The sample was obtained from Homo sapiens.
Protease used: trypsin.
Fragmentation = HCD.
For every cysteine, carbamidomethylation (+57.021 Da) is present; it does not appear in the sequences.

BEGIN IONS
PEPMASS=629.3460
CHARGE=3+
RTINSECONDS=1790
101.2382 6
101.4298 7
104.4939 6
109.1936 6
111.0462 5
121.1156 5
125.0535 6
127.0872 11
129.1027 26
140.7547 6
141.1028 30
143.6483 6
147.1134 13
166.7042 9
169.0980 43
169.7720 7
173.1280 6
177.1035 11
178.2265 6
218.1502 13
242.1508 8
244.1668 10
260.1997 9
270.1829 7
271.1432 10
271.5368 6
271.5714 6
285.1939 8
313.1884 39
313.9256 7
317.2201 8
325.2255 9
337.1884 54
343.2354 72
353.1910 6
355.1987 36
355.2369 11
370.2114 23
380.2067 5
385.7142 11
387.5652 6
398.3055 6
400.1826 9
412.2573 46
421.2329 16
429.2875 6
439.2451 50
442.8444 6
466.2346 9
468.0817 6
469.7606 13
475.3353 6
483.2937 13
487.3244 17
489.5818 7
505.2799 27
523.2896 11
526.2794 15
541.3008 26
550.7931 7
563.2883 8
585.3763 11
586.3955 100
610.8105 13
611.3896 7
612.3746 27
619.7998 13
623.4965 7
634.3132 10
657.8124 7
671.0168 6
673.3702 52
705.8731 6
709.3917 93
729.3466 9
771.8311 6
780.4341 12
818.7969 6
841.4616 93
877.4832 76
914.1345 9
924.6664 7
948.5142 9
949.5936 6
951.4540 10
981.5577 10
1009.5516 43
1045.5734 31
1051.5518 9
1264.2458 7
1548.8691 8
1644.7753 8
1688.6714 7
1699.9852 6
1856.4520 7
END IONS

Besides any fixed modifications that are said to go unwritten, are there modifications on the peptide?
No, nothing to report.

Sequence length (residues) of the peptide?
It contains 21 residues.

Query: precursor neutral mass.
It is 1885.016 Da, since (m/z − 1.00728) × 3 gives that value.

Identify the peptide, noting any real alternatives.
#1 PAPAPAPAPAPAPAPAPEAPK, 0.98

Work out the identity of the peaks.
y1-H2O at 129.10, a2 at 141.10, y1 at 147.11, b2 at 169.10, y2 at 244.17, b4 at 337.19, y7^2 at 355.20, y9^2 at 439.25, internal PAPEA at 466.23, b6 at 505.28, y11^2 at 523.29, y5 at 541.30, internal PAPAPE at 563.29, b8 at 673.37, y7 at 709.39, y8 at 780.43, b10 at 841.46, y9 at 877.48, y10 at 948.51, a12 at 981.56, b12 at 1009.55, y11 at 1045.57

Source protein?
Myosin light chain 4 (MYL4, P12829), residues 15 to 35.

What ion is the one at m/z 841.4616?
At m/z 841.4616: b10, corresponding to the first 10 residues (PAPAPAPAPA), charge 1+.

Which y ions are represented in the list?
y1, y2, y5, y7, y8, y9, y10 and y11.

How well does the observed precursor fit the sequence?
The calculated m/z comes out at 629.3439, for an error of +3.4 ppm.